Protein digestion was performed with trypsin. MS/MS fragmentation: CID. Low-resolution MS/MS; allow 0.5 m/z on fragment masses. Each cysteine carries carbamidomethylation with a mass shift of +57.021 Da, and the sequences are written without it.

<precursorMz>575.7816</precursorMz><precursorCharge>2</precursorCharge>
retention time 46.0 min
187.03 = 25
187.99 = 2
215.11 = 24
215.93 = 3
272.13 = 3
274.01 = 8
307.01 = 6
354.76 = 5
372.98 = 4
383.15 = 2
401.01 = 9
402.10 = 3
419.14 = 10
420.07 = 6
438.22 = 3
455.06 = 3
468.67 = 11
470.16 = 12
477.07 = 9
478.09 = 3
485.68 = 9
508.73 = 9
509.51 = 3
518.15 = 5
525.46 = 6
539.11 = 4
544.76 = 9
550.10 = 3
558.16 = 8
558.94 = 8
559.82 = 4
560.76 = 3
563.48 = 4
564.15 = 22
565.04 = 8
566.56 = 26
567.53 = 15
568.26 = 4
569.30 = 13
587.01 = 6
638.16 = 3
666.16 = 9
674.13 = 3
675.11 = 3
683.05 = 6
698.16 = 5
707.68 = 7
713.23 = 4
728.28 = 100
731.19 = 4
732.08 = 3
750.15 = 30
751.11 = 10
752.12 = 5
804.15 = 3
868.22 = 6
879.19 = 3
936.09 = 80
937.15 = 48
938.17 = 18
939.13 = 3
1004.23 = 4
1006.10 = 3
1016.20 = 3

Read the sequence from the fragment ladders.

The 2+ precursor ion, m/z 575.7816, has neutral mass 1149.549 Da.

Starting from water plus a proton (19.018), the y series reads from the C-terminus:
y2 307.01: +287.99 = a gap, perhaps C(+57.02) + K/Q
y3 420.07: +113.06 = L/I
y4 477.07: +57.00 = G
y5 564.15: +87.08 = S
y6 750.15: +186.00 = W
y7 879.19: +129.04 = E
y8 936.09: +56.90 = G
From the last y ion to the whole peptide (MH+): 214.47 = a gap, perhaps D + V, or L/I + T

b series, read from the N-terminus, beginning at a proton (1.007):
b2 215.11: +214.10 = a gap, perhaps D + V, or L/I + T
b3 272.13: +57.02 = G
b4 401.01: +128.88 = E
b5 587.01: +186.00 = W
b6 674.13: +87.12 = S
b7 731.19: +57.06 = G
b9 1004.23: +273.04 = a gap, perhaps C(+57.02) + L/I, or S + W
Remainder from the last b ion to MH+ minus water: 128.32 = K/Q

The complement of y 307.01 lies 159.68 from b 1004.23: C(+57.02)

That gives [214.10]GEWSGLC(K/Q); these steps do not settle the rest. L is written for L/I.

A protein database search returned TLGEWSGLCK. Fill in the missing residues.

- TL: calculated 214.132, observed 214.10
Whole peptide: calculated 1149.549 Da, measured 1149.549.

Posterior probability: 0.99
Fragment ions: 307.01 = y2 | 420.07 = y3 | 477.07 = y4 | 564.15 = y5 | 750.15 = y6 | 879.19 = y7 | 936.09 = y8 | 468.67 = y8 2+ | 215.11 = b2 | 272.13 = b3 | 401.01 = b4 | 587.01 = b5 | 674.13 = b6 | 731.19 = b7 | 1004.23 = b9 | 383.15 = b4-H2O | 713.23 = b7-H2O | 187.03 = a2 | 372.98 = a4 | 566.56 = p-H2O 2+ | 478.09 = y4 13C | 565.04 = y5 13C | 751.11 = y6 13C | 937.15 = y8 13C